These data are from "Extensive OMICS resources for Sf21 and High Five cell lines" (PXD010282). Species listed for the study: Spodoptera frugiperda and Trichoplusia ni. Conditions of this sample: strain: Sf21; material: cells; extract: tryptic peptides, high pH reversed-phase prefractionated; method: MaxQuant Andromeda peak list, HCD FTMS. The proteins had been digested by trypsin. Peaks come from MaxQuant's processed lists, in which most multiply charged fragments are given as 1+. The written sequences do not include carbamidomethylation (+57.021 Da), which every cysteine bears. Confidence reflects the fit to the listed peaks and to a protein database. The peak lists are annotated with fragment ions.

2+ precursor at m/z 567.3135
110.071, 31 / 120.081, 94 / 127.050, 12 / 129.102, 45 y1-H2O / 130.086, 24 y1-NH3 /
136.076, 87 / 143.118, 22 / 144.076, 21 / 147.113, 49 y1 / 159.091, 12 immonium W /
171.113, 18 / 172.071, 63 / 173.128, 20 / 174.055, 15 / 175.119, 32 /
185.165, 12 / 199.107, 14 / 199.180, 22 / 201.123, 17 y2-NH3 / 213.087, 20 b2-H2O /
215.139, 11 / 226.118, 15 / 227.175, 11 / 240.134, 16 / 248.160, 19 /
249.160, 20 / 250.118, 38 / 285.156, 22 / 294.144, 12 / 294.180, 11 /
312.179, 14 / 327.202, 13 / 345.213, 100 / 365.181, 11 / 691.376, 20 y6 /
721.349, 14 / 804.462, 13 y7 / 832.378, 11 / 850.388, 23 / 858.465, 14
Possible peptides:
1. ETVLSSWLAK [90%]
Matched intensity: 19% | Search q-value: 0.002 | Precursor neutral mass: 1132.612 Da | Stretches of unproven order: E1-V3, S5-A9